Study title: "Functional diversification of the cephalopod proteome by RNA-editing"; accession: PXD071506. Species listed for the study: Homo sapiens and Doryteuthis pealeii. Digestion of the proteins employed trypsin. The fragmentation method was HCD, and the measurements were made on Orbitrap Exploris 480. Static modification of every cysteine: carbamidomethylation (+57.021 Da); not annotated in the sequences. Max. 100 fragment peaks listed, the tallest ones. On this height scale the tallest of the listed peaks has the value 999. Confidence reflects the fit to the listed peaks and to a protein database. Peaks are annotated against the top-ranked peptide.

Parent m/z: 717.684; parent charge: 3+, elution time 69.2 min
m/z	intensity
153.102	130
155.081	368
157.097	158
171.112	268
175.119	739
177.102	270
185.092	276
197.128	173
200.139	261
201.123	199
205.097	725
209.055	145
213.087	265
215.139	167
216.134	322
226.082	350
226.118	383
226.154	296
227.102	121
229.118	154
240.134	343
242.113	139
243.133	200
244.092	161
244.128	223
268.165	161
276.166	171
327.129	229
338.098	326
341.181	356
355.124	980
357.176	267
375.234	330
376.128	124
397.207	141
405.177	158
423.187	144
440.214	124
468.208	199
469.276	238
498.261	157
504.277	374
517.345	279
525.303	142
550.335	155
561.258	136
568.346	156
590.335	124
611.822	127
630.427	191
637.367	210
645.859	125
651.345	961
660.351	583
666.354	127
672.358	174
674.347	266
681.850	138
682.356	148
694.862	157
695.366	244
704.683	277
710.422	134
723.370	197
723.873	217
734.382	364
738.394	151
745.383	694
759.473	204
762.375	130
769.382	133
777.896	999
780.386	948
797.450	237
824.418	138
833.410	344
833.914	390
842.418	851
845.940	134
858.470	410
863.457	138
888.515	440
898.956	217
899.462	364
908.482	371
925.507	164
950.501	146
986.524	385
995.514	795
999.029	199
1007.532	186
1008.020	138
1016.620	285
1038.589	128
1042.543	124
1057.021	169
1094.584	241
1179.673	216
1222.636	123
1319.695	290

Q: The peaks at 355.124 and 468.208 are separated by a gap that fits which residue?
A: The match is leucine or isoleucine (L/I): gap 113.084, residue mass 113.084.

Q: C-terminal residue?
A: Arginine, R.

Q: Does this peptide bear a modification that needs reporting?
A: Yes, it is modified: cyclisation to pyroglutamate on the N-terminus.

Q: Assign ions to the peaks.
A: 175.119 (y1) | 200.139 (y3-NH3^2+) | 209.055 (b2-NH3) | 226.082 (b2) | 327.129 (a3) | 338.098 (b3-NH3) | 355.124 (b3) | 357.176 (int(NEL)) | 376.128 (int(SCQ)) | 440.214 (a4) | 468.208 (b4) | 517.345 (y4) | 590.335 (y9^2+) | 630.427 (y5) | 645.859 (y10-NH3^2+) | 734.382 (y11^2+) | 759.473 (y6) | 769.382 (y12-NH3^2+) | 777.896 (y12^2+) | 833.410 (y13-H2O^2+) | 833.914 (y13-NH3^2+) | 842.418 (y13^2+) | 888.515 (y7) | 898.956 (y14^2+) | 899.462 (y14^2+ iso1) | 1016.620 (y8) | 1179.673 (y9)

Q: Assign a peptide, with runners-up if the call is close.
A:
#1 (pyro)-QNELESCQYKEEITKLR (prob. 99%)

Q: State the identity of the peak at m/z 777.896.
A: The peak at m/z 777.896 comes from y12^2+, that is, the last 12 residues (SCQYKEEITKLR), charge 2+.

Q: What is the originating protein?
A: 60 kDa neurofilament protein (Q01240, Doryteuthis pealeii), residues 395 to 411 (shared; other genes: 2).